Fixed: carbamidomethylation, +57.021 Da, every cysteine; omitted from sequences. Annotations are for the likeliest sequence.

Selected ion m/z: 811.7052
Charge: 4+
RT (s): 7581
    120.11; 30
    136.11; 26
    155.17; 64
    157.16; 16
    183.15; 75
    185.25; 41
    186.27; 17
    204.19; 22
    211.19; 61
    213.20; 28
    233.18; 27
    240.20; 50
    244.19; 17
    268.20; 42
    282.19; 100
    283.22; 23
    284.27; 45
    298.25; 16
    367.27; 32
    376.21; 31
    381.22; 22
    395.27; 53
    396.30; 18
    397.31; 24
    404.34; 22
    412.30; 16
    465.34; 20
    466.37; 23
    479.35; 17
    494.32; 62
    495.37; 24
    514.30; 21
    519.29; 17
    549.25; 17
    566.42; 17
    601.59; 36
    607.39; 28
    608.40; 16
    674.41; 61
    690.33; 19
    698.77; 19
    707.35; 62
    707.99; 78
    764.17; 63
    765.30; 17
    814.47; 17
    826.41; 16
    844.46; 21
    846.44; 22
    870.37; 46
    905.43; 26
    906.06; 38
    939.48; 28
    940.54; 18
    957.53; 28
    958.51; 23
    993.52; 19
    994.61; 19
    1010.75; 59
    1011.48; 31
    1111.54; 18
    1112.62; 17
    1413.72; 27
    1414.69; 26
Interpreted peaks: 204.19 y2 | 404.34 y4 | 519.29 y5 | 846.44 y8 | 993.52 y9 | 601.59 y11(2+) | 1413.72 y13 | 707.35 y13(2+) | 764.17 y14(2+) | 870.37 y16(2+) | 905.43 y17(2+) | 1010.75 y19(2+) | 674.41 y19(3+) | 376.21 b3 | 690.33 b7 | 844.46 b9 | 957.53 b10 | 1111.54 b12 | 514.30 b5-H2O | 826.41 b9-H2O | 939.48 b10-H2O | 233.18 a2 | 120.11 imm F | 940.54 b10-H2O+i | 1414.69 y13+i
Proposed sequence: FIDVGTGPGLPGIPLAIVLPDAHFTLLDSLGK
Match probability: 0.99
Modified residues: none | Precursor mass error: -1.2 ppm | Explained intensity: 38% | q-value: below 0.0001 | Neutral mass: 3242.792 Da

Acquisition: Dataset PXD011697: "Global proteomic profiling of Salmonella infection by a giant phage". Recorded for this sample: organism: Salmonella enterica serovar Typhimurium; material: cells; medium: M9CA medium with glucose. Digested with trypsin. Acquired on Orbitrap Fusion Lumos. Low-resolution MS/MS; allow 0.5 m/z on fragment masses.